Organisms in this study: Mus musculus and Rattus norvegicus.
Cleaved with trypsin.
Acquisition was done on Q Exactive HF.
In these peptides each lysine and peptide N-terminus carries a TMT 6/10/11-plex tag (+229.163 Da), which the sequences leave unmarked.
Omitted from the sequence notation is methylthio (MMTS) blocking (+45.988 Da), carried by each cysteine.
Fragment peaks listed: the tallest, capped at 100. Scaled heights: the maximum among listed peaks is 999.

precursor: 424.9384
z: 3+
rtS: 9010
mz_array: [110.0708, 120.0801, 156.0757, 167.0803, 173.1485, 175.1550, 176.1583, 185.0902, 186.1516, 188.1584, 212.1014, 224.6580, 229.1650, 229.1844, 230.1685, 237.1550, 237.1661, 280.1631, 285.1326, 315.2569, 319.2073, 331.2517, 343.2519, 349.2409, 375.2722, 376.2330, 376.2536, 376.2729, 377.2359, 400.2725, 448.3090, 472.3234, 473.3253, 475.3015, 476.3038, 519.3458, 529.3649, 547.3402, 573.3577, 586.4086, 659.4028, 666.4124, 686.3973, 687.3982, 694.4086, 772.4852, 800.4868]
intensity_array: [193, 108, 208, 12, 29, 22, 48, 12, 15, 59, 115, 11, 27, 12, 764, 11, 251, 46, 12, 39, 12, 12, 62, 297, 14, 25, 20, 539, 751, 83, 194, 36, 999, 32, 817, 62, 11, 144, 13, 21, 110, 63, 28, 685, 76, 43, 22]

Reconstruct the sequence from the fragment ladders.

The 3+ precursor ion, m/z 424.9384, has neutral mass 1271.793 Da.

y-ion ladder, read starting at the C-terminus, from H2O plus a proton (19.018):
y1 376.2729: +357.2551 = K(+229.16)
y2 473.3253: +97.0524 = P
y3 586.4086: +113.0833 = L/I
Final y -> MH+: 686.39 = an open gap

b ladder from the N-terminus, baseline proton = 1.007:
b1 377.2359: +376.2286 = F with the terminal +229.16
b2 476.3038: +99.0679 = V
b3 573.3577: +97.0539 = P
b4 687.3982: +114.0405 = N
b5 800.4868: +113.0886 = L/I
How far from the last b ion to MH+ minus water? 454.30 = a gap, perhaps K(+229.16) + P

The matching sequence is FVPNLPK, which has a calculated mass of 1271.801 Da. The mass differences alone cannot distinguish L from I.

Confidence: 0.99
Assigned peaks:
ion	m/z
Imm-F	120.0801
int PN	212.1014
whole tag	230.1685
y2^2	237.1661
a1	349.2409
y1	376.2729
b1	377.2359
a2	448.3090
y2	473.3253
b2	476.3038
b3	573.3577
y3	586.4086
a4	659.4028
b4	687.3982
a5	772.4852
b5	800.4868